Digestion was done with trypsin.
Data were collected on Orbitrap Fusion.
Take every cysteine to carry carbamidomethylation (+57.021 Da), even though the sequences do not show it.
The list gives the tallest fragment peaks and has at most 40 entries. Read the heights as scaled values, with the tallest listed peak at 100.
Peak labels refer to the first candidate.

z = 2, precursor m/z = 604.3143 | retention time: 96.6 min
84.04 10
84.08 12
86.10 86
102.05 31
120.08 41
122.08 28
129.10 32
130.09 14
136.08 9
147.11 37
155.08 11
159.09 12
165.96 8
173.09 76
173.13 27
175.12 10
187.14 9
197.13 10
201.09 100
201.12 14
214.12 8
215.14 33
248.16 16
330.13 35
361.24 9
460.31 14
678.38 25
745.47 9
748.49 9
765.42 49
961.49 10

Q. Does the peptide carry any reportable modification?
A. No reportable modification.

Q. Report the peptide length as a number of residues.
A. 11 amino acid residues.

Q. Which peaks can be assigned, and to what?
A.
mz,ion
147.11,y1 +K
248.16,y2 +T
361.24,y3 +L
460.31,y4 +V
678.38,y6 +SM
765.42,y7 +S
201.09,b2 +AE
330.13,b3 +E
129.10,y1-H2O
130.09,y1-NH3
173.09,a2
173.13,internal IS-CO
187.14,internal LT-CO
197.13,internal LT-H2O
201.12,internal IS
215.14,internal LT
84.04,immonium E-H2O
84.08,immonium K-NH3
86.10,immonium L/I
102.05,immonium E

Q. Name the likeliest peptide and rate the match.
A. AEEISSMVLTK, 99%